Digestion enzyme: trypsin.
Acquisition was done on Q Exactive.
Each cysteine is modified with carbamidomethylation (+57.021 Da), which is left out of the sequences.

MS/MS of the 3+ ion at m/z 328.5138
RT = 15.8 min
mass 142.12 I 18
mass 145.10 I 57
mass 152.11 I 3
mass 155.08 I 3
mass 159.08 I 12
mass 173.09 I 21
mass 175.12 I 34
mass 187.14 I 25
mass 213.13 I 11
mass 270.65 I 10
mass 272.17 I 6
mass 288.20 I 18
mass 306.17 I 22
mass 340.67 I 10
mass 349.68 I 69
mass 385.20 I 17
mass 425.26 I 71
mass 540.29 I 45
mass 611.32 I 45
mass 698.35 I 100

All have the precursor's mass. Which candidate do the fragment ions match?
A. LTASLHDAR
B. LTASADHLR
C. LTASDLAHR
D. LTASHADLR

B (LTASADHLR). Per candidate, the matched b and y ions number 6 for A, 11 for B, 6 for C and 7 for D.

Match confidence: confident, 99%
Peak identities: internal TA-CO at 145.10 | internal TA-H2O at 155.08 | internal AS at 159.08 | internal TA at 173.09 | y1 at 175.12 | a2 at 187.14 | y3++ at 213.13 | y4++ at 270.65 | y2 at 288.20 | y5++ at 306.17 | y6-H2O++ at 340.67 | y6++ at 349.68 | y7++ at 385.20 | y3 at 425.26 | y4 at 540.29 | y5 at 611.32 | y6 at 698.35